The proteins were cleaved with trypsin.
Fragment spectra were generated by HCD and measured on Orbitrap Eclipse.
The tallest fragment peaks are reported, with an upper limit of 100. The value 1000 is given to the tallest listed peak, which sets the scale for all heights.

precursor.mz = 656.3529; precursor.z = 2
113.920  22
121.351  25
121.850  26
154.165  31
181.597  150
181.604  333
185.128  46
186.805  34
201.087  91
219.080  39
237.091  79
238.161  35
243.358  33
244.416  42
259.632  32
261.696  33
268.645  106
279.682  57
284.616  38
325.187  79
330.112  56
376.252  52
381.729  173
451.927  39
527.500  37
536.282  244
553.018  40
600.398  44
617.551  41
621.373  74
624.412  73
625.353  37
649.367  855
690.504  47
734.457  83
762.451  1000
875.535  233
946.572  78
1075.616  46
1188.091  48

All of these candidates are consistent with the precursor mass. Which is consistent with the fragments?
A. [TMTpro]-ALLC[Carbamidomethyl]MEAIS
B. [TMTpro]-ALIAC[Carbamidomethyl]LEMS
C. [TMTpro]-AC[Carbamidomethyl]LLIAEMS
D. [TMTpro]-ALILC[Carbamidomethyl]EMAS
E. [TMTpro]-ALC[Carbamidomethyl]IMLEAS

C, [TMTpro]-AC[Carbamidomethyl]LLIAEMS.

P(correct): 0.99
Identified fragments: 762.451 (b4), 649.367 (b3), 536.282 (b2), 875.535 (b5), 201.087 (internal-AE), 734.457 (a4), 237.091 (y2), 946.572 (b6), 621.373 (a3), 376.252 (b1), 185.128 (internal-IA), 1075.616 (b7), 219.080 (y2-H2O)